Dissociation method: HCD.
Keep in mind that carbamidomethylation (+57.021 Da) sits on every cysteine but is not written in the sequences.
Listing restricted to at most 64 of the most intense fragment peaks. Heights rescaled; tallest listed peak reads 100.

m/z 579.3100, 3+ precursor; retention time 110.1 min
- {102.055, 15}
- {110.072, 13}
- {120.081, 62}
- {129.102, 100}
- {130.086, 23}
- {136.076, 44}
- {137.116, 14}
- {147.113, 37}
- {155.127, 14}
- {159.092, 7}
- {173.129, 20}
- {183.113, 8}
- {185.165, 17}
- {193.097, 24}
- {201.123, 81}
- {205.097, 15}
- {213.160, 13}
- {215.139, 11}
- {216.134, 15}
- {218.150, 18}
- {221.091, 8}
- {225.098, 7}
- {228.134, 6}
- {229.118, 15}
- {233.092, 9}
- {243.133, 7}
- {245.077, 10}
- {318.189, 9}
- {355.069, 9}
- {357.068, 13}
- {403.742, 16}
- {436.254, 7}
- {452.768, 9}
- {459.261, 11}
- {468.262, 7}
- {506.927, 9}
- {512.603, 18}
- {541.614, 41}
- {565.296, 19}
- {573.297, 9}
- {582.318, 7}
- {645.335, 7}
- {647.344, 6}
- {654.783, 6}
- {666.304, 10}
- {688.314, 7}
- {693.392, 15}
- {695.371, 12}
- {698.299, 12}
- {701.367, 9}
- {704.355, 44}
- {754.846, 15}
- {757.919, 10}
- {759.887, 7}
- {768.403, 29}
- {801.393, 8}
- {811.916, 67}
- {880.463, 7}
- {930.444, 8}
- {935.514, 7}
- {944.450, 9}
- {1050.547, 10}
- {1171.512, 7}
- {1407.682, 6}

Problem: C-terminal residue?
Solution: Residue: lysine (K).

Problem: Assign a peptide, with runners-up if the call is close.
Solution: ISKDELDELKEAFAK - near certain, 99%

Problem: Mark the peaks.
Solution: 147.113 (y1), 218.150 (y2), 183.113 (y3²⁺), 436.254 (y4), 565.296 (y5), 693.392 (y6), 403.742 (y7²⁺), 935.514 (y8), 468.262 (y8²⁺), 1050.547 (y9), 582.318 (y10²⁺), 1407.682 (y12), 704.355 (y12²⁺), 768.403 (y13²⁺), 512.603 (y13³⁺), 811.916 (y14²⁺), 541.614 (y14³⁺), 201.123 (b2), 801.393 (b7), 930.444 (b8), 759.887 (b13²⁺), 129.102 (y1-H2O), 130.086 (y1-NH3), 459.261 (y8-H2O²⁺), 173.129 (a2), 215.139 (internal-EL-CO), 216.134 (internal-SK), 229.118 (internal-LD), 243.133 (internal-EL), 245.077 (internal-DE), 102.055 (imm. E), 120.081 (imm. F)